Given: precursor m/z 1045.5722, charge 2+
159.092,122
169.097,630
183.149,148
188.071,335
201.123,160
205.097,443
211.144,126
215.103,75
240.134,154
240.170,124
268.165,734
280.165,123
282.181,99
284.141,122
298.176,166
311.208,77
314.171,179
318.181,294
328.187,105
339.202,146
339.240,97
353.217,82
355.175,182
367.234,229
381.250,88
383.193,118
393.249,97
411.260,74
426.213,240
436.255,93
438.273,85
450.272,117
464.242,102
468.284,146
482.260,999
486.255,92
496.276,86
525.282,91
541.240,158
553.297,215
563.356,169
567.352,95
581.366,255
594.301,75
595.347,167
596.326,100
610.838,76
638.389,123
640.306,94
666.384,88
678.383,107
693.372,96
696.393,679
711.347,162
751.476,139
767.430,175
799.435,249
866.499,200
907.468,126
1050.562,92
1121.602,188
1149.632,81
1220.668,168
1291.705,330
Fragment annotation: 159.092 immonium W; 205.097 y_1; 240.134 int AAP; 240.170 a_3; 268.165 b_3; 280.165 int PLS-H2O; 282.181 int APL; 298.176 int PLS; 314.171 int VVD; 318.181 y_2; 328.187 int VDL; 339.202 int APAV; 355.175 int PWA; 367.234 int PAVV; 381.250 b_4; 383.193 int GLDP; 411.260 int PLSL; 426.213 int PWAA; 450.272 b_5-H2O; 468.284 b_5; 482.260 int PAVVD; 563.356 b_6-H2O; 581.366 b_6; 594.301 int PWAAPA; 595.347 int PAVVDL; 638.389 b_7; 751.476 b_8; 799.435 y_7; 866.499 b_9; 1149.632 b_11; 1220.668 b_12; 1291.705 b_13
Assignment: VAPLSLGLDPWAAPAVVDLW
Est. probability: 99%
Other contenders: none close
PTMs: none
Monoisotopic mass: 2089.1248 Da
Bond coverage: 12 of 19
Order not shown by the fragments: V1-P3, P10-W11, P14-D18

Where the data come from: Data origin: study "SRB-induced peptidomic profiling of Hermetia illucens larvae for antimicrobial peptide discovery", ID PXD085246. Sampled organism(s): Hermetia illucens. The sample: material: whole larvae; time: fifth-instar larvae, 24 h after challenge; treatment: untreated control; extract: 8 M urea lysate, ultrafiltration filtrate (peptides). The spectra come from peptides that were not subjected to protease digestion. Instrument: Q Exactive HF-X; fragmentation: HCD.